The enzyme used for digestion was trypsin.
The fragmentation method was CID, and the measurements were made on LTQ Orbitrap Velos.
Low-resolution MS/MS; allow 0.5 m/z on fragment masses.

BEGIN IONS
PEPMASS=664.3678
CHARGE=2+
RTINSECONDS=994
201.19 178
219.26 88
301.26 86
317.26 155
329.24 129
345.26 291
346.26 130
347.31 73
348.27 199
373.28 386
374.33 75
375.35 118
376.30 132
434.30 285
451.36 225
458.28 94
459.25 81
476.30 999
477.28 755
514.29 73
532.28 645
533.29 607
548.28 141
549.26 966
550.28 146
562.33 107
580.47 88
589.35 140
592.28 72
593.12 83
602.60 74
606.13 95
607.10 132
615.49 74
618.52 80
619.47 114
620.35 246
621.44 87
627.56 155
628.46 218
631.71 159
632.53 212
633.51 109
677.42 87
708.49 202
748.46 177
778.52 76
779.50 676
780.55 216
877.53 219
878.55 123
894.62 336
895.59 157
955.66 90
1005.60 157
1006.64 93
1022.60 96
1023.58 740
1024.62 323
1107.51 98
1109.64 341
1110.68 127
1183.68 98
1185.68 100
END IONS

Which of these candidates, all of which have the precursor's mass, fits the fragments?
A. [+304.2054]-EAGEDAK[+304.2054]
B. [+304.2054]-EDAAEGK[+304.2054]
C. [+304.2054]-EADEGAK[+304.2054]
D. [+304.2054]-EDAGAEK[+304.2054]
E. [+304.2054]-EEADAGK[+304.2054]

D, sequence [+304.2054]-EDAGAEK[+304.2054].

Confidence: 0.99
Fragment assignments: 434.30 b_1 | 451.36 y_1 | 549.26 b_2 | 550.28 b_2 13C | 580.47 y_2 | 592.28 a_3 | 620.35 b_3 | 621.44 b_3 13C | 677.42 b_4 | 708.49 y_4 | 748.46 b_5 | 779.50 y_5 | 780.55 y_5 13C | 877.53 b_6 or y_6-NH3 | 894.62 y_6 | 895.59 y_6 13C